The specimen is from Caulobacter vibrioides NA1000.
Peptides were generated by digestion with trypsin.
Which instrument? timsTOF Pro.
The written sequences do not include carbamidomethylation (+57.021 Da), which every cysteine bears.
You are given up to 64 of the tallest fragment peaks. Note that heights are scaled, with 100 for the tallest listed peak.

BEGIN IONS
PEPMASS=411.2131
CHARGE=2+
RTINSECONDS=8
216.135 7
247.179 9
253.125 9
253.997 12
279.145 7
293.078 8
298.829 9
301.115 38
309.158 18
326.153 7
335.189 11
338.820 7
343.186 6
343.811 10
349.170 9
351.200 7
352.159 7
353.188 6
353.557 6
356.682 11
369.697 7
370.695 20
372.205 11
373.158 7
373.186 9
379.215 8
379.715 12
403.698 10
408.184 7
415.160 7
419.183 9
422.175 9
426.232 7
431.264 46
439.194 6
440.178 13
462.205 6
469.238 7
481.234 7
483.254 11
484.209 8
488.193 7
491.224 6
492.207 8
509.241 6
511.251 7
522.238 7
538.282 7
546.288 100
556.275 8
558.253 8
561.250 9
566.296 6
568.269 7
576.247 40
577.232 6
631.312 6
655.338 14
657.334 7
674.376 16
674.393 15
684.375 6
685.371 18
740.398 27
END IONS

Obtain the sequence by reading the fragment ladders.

The neutral mass calculated from the precursor m/z 411.2131 and charge 2+ is 820.412 Da.

y ladder, read from the C-terminal end, beginning with water plus a proton (19.018):
y? 431.264: +412.246 = residues not identified by this step
y? 546.288: +115.024 = D
y? 674.376: +128.088 = K
Last y ion to whole peptide (MH+): 147.04 = M(+15.99)

b series, read from the N-terminus, beginning at a proton (1.007):
b? 462.205: +461.198 = residues not identified by this step
b? 576.247: +114.042 = N
What remains between the final b ion and the whole peptide (MH+, less water)? 227.16 = tentatively K + V, order unknown

Given the precursor mass, the b ion at 462.205 and the y ion at 431.264 break bonds that are 71.04 apart: A

That gives M(ox)KDAN[227.16 Da]; these steps do not settle the rest.

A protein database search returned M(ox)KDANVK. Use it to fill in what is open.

- VK: calculated 227.163, observed 227.16
Total: 820.411 Da calculated, 820.412 Da from the precursor.

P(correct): 0.99
Assigned peaks: 216.135: y4^2 | 301.115: int. DAN | 373.158: b3-18 | 379.215: prec-64^2 | 431.264: y4 | 462.205: b4 | 546.288: y5 | 576.247: b5 | 674.376: y6